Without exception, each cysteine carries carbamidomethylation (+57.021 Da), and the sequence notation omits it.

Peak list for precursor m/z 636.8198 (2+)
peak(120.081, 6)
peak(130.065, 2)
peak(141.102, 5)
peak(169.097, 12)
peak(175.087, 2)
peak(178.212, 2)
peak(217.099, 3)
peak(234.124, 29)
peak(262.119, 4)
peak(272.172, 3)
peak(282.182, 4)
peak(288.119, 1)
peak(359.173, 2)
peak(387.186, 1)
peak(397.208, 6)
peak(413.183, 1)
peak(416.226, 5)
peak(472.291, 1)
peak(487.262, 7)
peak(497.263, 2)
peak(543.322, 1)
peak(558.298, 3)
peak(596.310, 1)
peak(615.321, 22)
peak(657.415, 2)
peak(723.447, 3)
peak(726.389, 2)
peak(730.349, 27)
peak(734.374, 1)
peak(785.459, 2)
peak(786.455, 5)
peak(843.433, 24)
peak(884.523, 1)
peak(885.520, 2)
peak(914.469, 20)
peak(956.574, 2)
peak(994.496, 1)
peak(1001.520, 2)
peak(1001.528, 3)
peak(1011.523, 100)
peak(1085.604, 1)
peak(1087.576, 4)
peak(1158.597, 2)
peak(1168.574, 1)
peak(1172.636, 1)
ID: NFPALDGAAGPSR - 0.99
Molecular formula: C55H85N17O18
Theoretical neutral mass: 1271.6258 Da
Bonds covered: 9 of 12
Species: Trichoplusia ni
Measured neutral mass: 1271.625 Da
Order not shown by the fragments: G10-R13
Ion assignments: y4 at 416.226, y5 at 487.262, y6 at 558.298, y7 at 615.321, y8 at 730.349, y9 at 843.433, y10 at 914.469, y11 at 1011.523, y12 at 1158.597, b2 at 262.119, b3 at 359.173, y11-NH3 at 994.496, y11-H2O^2 at 497.263, b4-NH3 at 413.183, a2 at 234.124, internal PA-CO at 141.102, internal PA at 169.097, internal PAL at 282.182, internal PALD at 397.208, imm(F) at 120.081

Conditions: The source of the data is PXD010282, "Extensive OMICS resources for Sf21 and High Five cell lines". The study covers Spodoptera frugiperda and Trichoplusia ni. Digestion enzyme: trypsin. Processing: isotope clusters collapsed and converted to charge 1; other peaks left as measured.